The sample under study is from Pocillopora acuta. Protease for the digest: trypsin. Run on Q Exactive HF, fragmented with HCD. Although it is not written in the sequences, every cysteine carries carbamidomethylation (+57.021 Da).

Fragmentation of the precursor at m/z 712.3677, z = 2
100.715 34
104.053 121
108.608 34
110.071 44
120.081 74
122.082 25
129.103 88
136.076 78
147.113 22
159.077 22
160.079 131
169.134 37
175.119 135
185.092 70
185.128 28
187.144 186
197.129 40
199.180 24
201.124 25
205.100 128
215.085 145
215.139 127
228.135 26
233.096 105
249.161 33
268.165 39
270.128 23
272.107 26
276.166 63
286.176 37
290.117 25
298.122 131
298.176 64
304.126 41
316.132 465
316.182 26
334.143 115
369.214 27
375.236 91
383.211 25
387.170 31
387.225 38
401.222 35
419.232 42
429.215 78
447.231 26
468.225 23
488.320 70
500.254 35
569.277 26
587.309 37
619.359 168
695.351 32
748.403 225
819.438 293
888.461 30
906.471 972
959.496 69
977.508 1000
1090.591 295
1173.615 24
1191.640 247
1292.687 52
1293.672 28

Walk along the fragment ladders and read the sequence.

Precursor: m/z 712.3677; charge: 2+; neutral mass: 1422.721 Da.

Beginning at water plus a proton (19.018), read the y ions from the C-terminus:
y1 175.119: +156.101 = R
y2 276.166: +101.047 = T
y3 375.236: +99.070 = V
y4 488.320: +113.084 = L/I
y5 619.359: +131.039 = M
y6 748.403: +129.044 = E
y7 819.438: +71.035 = A
y8 906.471: +87.033 = S
y9 977.508: +71.037 = A
y10 1090.591: +113.083 = L/I
y11 1191.640: +101.049 = T
y12 1292.687: +101.047 = T
MH+ minus the last y ion: 131.04 = M

With a proton (1.007) as the starting point, the b ladder from the N-terminus reads:
b2 233.096: +232.089 = possibly M + T
b3 334.143: +101.047 = T
b4 447.231: +113.088 = L/I

The match is MTTLASAEMIVTR (calculated mass 1422.721 Da). The mass differences alone cannot distinguish L from I.

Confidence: 0.99
Ions assigned: {"y1": 175.119, "y2": 276.166, "y3": 375.236, "y4": 488.320, "y5": 619.359, "y6": 748.403, "y7": 819.438, "y8": 906.471, "y9": 977.508, "y10": 1090.591, "y11": 1191.640, "y12": 1292.687, "b2": 233.096, "b3": 334.143, "b4": 447.231, "y7-H2O²⁺": 401.222, "y8-H2O": 888.461, "y9-H2O": 959.496, "b2-H2O": 215.085, "b3-H2O": 316.132, "b4-H2O": 429.215, "b5-H2O": 500.254, "a2": 205.100, "a4": 419.232, "internal-AS": 159.077, "internal-LA": 185.128, "internal-TL-CO": 187.144, "internal-TL-H2O": 197.129, "internal-VT": 201.124, "internal-TL": 215.139, "internal-TLA-H2O": 268.165, "internal-TLA": 286.176, "internal-TTLA": 387.225, "imm(M)": 104.053}